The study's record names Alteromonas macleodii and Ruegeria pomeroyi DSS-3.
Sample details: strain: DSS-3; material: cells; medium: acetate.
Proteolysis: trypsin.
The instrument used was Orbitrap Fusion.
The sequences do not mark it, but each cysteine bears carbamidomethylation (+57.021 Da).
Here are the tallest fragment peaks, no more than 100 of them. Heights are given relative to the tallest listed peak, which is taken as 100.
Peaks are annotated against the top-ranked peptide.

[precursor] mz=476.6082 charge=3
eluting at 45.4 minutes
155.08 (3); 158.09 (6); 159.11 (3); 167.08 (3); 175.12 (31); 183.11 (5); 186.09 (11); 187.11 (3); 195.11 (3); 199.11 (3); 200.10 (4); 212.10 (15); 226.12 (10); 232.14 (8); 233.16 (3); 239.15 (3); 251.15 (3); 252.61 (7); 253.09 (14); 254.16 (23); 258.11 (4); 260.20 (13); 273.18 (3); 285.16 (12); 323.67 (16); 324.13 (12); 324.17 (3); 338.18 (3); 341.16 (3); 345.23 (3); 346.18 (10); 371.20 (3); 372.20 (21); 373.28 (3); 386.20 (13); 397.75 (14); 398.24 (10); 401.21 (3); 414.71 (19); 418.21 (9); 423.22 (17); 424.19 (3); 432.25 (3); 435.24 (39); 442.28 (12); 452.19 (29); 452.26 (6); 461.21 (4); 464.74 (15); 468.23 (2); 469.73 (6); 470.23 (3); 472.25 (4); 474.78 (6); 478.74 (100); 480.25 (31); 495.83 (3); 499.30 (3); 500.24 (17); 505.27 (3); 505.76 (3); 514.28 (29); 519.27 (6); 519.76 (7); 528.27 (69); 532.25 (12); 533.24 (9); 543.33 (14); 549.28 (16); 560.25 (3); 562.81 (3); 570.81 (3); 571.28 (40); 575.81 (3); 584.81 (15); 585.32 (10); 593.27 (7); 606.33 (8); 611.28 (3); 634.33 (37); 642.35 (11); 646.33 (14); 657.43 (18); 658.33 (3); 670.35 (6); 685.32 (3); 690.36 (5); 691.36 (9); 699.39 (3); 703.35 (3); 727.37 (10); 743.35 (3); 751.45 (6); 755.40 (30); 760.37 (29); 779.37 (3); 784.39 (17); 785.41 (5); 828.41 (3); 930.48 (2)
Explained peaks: 260.20: y2+ +IK | 373.28: y3+ +L | 657.43: y6+ +GQV | 397.75: y7++ +H | 474.78: y9++ +PG | 254.16: b2+ +PR | 480.25: b4+ +PE | 634.33: b6+ +PG | 386.20: b7++ +H | 828.41: b8+ +G | 414.71: b8++ | 478.74: b9++ +Q | 528.27: b10++ +V | 584.81: b11++ +L | 469.73: b9-H2O++ | 519.27: b10-H2O++ | 519.76: b10-NH3++ | 575.81: b11-H2O++ | 606.33: a6+ | 285.16: int(GQV) | 398.24: int(GQVL)
Potential peptides:
#1 PRPEPGHGQVLIK: 0.99
Modified residues: none
Elemental formula: C64H106N20O17
Theoretical neutral mass: 1426.8045 Da
Share of listed intensity explained: 37%
Backbone bonds with an ion: 8 of 12
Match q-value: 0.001
Protein match: Alcohol dehydrogenase, zinc-containing (SPO0231, Q5LX27)
Residues whose order the peaks leave open: P1-R2, P3-E4, P5-G6, I12-K13